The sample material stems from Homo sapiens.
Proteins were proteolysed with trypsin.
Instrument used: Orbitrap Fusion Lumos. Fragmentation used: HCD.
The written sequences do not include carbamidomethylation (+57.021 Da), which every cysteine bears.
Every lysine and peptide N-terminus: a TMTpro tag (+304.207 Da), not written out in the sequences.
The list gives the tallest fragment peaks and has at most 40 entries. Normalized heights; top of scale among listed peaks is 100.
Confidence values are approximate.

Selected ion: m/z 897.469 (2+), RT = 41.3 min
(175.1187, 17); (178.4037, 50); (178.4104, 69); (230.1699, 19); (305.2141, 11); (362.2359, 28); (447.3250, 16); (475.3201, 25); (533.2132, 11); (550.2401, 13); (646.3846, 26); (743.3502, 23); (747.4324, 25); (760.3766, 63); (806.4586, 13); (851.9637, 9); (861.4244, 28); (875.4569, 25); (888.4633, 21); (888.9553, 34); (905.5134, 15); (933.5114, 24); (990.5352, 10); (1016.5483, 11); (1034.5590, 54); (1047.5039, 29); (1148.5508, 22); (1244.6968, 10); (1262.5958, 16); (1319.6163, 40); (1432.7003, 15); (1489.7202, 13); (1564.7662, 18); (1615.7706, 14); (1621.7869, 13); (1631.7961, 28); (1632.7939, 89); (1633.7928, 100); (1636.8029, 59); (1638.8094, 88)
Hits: {"GLGNTWTPICNTR": "99%"}
PTMs: only the fixed ones; Chemical formula: C71[13C]7H125N21[15N]2O23S; Explained intensity: 48%; Backbone bonds with an ion: 9 of 12; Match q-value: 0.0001; Organism: Homo sapiens; Precursor neutral mass: 1792.923 Da; Order not shown by the fragments: P8-I9, C10-T12
Marked peaks: 760.3766 is y6 | 1034.5590 is b7 | 1319.6163 is y11 | 888.9553 is p-NH3++ | 1047.5039 is y8 | 861.4244 is y7 | 362.2359 is b1 | 646.3846 is b4 | 747.4324 is b5 | 475.3201 is b2 | 933.5114 is b6 | 743.3502 is y6-NH3 | 1148.5508 is y9 | 888.4633 is p-H2O++ | 175.1187 is y1 | 447.3250 is a2 | 1262.5958 is y10 | 1432.7003 is y12 | 905.5134 is a6 | 550.2401 is y4 | 1016.5483 is b7-H2O | 305.2141 is whole tag | 533.2132 is y4-NH3 | 1244.6968 is b9